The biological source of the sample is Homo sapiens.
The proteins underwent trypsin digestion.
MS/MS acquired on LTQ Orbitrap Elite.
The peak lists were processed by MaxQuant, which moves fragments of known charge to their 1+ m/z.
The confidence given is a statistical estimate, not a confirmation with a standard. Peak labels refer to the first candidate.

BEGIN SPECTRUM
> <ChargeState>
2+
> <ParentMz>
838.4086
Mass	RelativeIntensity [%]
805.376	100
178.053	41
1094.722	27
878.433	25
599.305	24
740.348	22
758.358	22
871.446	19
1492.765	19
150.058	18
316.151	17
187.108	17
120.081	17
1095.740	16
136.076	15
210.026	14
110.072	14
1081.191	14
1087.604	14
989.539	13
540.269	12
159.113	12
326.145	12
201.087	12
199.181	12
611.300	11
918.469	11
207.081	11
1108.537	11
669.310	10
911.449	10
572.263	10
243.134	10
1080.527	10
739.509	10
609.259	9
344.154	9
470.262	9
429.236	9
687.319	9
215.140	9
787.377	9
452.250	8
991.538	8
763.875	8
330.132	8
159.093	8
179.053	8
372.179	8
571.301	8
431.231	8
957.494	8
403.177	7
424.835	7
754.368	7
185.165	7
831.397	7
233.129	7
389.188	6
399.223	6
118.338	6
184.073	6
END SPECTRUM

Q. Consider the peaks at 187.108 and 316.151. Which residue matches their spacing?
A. Here the gap is 129.043, a match for glutamate (E) with its residue mass of 129.043.

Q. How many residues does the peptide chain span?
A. Its length is 16 residues.

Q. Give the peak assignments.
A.
mz,ion
150.06,y1
207.08,y2
609.26,y6
805.38,y8
918.47,y9
187.11,b2
316.15,b3
429.24,b4
687.32,b6
758.36,b7
871.45,b8
787.38,y8-H2O
540.27,b5-H2O
669.31,b6-H2O
740.35,b7-H2O
159.11,a2
330.13,int(EEA)
372.18,int(ELE)
399.22,int(PVTT)
470.26,int(PVTTA)
599.31,int(PVTTAE)

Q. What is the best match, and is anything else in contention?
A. SVELEEALPVTTAEGM [confident]

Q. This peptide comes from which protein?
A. Histone H1.10 (H1-10, Q92522), residues 2 to 17.

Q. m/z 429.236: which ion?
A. m/z 429.236 corresponds to b4, i.e. the first 4 residues (SVEL), charge 1+.

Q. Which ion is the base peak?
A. The peak at m/z 805.376 comes from y8, that is, the last 8 residues (PVTTAEGM), charge 1+.